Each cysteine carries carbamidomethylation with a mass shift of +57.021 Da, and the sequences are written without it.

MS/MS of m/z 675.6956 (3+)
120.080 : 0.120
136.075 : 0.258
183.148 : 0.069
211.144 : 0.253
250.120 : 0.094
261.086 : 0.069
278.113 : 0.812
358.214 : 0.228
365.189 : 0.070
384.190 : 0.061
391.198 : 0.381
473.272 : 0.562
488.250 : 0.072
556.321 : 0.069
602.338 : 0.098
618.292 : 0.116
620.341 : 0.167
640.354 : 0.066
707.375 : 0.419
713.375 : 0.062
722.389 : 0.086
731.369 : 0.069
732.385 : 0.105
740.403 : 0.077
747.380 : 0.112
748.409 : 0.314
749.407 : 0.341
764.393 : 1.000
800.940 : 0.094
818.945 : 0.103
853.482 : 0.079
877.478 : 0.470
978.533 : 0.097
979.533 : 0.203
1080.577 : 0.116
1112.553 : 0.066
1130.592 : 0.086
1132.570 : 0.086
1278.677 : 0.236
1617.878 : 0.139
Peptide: YNLPLFPTTTIGSFPQTK, 99%
Chemical formula: C96H145N21O27
Matched intensity: 69%
Backbone bonds with an ion: 10 of 17
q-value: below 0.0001
Order taken from the database: Y1-N2, L5-F6, P7-T9, P15-K18
Peak annotations:
120.080 : 0.120 [imm F]
136.075 : 0.258 [imm Y]
183.148 : 0.069 [int(LP-CO)]
211.144 : 0.253 [int(LP)]
250.120 : 0.094 [a2]
261.086 : 0.069 [b2-NH3]
278.113 : 0.812 [b2]
358.214 : 0.228 [int(PLF)]
365.189 : 0.070 [n/a]
384.190 : 0.061 [n/a]
391.198 : 0.381 [b3]
473.272 : 0.562 [y4]
488.250 : 0.072 [b4]
556.321 : 0.069 [n/a]
602.338 : 0.098 [n/a]
618.292 : 0.116 [n/a]
620.341 : 0.167 [y5]
640.354 : 0.066 [n/a]
707.375 : 0.419 [y6]
713.375 : 0.062 [n/a]
722.389 : 0.086 [n/a]
731.369 : 0.069 [n/a]
732.385 : 0.105 [n/a]
740.403 : 0.077 [n/a]
747.380 : 0.112 [n/a]
748.409 : 0.314 [b6]
749.407 : 0.341 [n/a]
764.393 : 1.000 [y7]
800.940 : 0.094 [n/a]
818.945 : 0.103 [n/a]
853.482 : 0.079 [n/a]
877.478 : 0.470 [y8]
978.533 : 0.097 [y9]
979.533 : 0.203 [n/a]
1080.577 : 0.116 [n/a]
1112.553 : 0.066 [n/a]
1130.592 : 0.086 [b10-H2O]
1132.570 : 0.086 [n/a]
1278.677 : 0.236 [n/a]
1617.878 : 0.139 [n/a]

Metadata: Digestion was done with trypsin. Instrument = TripleTOF 6600+.